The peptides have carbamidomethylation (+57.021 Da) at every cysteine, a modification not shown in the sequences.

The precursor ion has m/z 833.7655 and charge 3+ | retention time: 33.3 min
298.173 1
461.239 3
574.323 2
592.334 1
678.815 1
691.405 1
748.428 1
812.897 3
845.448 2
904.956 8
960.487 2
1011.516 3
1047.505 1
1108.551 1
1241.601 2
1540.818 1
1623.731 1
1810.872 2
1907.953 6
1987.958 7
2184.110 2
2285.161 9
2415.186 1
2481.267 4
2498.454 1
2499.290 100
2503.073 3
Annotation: {"845.448": "y8+", "960.487": "y9+ +N[Deamidated]", "1047.505": "y10+ +S", "1241.601": "y12+ +GH", "678.815": "y13++ +D", "904.956": "y18++", "1907.953": "y19+ +V", "2184.110": "y21+ +YL", "2285.161": "y22+ +T", "592.334": "b5+", "691.405": "b6+ +V", "748.428": "b7+ +G", "298.173": "b3-H2O+", "461.239": "b4-H2O+", "574.323": "b5-H2O+", "1011.516": "b20-H2O++", "2499.290": "parent+"}
Peptide matches:
* TLTYLVGKPGLDGHSN[Deamidated]GAEQIATR	0.90
Mods: deamidation on N16
Calculated monoisotopic mass: 2498.2765 Da
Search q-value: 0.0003
Protein: Methylmalonyl-CoA mutase MeaA-like protein (CCNA_03177, A0A0H3CCK3)
Residues: 528-551
Taxon: Caulobacter vibrioides
Order not fixed by the main ion series: T1-L2, Y4-L5, K8-L11, G13-H14, G17-R24

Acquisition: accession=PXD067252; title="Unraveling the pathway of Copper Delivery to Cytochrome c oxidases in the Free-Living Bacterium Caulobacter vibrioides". Taxon: Caulobacter vibrioides NA1000. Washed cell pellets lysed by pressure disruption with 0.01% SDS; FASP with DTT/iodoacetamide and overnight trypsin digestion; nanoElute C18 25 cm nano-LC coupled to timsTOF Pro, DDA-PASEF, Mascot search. Conditions of this sample: strain: NA1000; material: whole cells. The digest was prepared with trypsin. Tandem mass spectra were obtained on timsTOF Pro.